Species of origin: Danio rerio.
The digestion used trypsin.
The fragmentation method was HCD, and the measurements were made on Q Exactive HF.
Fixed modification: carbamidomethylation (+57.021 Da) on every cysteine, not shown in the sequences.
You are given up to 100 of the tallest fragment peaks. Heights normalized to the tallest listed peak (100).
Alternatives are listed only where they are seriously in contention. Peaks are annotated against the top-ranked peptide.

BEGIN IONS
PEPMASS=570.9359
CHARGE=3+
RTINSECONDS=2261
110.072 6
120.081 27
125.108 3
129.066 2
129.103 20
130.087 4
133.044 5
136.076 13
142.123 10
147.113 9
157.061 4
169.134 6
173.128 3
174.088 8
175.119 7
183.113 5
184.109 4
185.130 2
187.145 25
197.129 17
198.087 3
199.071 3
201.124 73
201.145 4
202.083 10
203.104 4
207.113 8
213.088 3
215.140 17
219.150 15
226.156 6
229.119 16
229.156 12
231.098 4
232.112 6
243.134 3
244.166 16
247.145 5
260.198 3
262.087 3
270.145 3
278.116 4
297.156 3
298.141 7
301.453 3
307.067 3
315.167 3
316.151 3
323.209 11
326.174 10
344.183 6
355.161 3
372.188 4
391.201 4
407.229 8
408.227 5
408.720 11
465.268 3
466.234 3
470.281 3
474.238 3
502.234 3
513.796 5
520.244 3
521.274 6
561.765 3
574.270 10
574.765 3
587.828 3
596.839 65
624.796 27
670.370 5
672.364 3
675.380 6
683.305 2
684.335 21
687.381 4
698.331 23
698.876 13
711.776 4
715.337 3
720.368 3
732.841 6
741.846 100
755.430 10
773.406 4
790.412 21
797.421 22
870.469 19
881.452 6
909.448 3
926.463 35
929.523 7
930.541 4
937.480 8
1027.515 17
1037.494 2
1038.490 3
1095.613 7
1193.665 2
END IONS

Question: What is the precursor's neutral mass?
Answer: Neutral mass: 1709.786 Da; formula: (m/z − 1.00728) × 3.

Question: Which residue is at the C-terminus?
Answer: R, that is, arginine.

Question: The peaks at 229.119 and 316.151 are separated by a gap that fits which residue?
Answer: With a residue mass of 87.032, serine (S) matches the gap of 87.032.

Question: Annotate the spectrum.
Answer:
* 120.081 = imm F
* 175.119 = y1
* 201.124 = a2
* 229.119 = b2
* 298.141 = b3-H2O
* 316.151 = b3
* 408.720 = y6²⁺
* 466.234 = y7²⁺
* 574.270 = y9²⁺
* 624.796 = y10²⁺
* 698.331 = y11²⁺
* 732.841 = y12-H2O²⁺
* 741.846 = y12²⁺

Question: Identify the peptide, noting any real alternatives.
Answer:
- DLSFTSEDREENIR	firm, 99%

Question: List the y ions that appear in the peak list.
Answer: y1, y6, y7, y9, y10, y11 and y12.

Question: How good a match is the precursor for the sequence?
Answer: m/z calculated: 570.9358. Resulting error: +0.1 ppm.

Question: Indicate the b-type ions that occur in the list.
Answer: b2 and b3.